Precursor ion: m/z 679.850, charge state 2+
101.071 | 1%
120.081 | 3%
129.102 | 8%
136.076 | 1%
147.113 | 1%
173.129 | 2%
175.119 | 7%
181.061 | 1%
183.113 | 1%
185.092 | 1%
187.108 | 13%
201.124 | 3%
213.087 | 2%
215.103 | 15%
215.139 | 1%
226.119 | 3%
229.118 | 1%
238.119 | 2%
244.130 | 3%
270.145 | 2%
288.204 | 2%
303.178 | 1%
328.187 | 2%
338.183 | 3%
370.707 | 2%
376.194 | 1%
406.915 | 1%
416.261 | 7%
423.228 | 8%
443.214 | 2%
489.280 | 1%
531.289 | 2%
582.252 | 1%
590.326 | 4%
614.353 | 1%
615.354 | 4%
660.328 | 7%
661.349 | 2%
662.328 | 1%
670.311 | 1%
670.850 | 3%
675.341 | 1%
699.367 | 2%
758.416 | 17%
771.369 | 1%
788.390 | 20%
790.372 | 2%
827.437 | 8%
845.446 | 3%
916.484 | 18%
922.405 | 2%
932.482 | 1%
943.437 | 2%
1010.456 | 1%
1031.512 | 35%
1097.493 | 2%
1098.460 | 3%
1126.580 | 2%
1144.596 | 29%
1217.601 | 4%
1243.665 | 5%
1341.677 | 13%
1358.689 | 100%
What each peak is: 175.119 -> y1 | 303.178 -> y2 | 416.261 -> y3 | 531.289 -> y4 | 660.328 -> y5 | 788.390 -> y6 | 916.484 -> y7 | 1031.512 -> y8 | 1144.596 -> y9 | 1243.665 -> y10 | 215.103 -> b2 | 328.187 -> b3 | 443.214 -> b4 | 699.367 -> b6 | 943.437 -> b8 | 771.369 -> y6-NH3 | 1126.580 -> y9-H2O | 187.108 -> a2 | 670.850 -> prec-H2O++ | 1358.689 -> prec | 201.124 -> internal ID-CO | 229.118 -> internal ID | 244.130 -> internal DK | 101.071 -> immonium Q
Assignment: DVIDKQEDLQR
Assignment confidence: confident, 99%
PTMs: none
Monoisotopic mass: 1357.6838 Da
Matched intensity: 70%
Bonds covered: 10 of 10
Residues the ladder does not order: none

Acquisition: The sample derives from Nicotiana benthamiana. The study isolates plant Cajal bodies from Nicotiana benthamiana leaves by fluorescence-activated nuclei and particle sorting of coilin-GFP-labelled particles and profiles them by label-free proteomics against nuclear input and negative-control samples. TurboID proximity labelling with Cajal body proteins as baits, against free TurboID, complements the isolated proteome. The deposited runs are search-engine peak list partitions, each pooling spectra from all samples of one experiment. The sample: material: leaf nuclear fractions and isolated Cajal bodies; extract: fluorescence-activated sorted nuclei and particles, crosslink reversed; method: label-free, Orbitrap Exploris 480, top20 HCD; pooled peak list. The protein sample was treated with trypsin for digestion. Note that fragments of known charge are reported as if singly charged.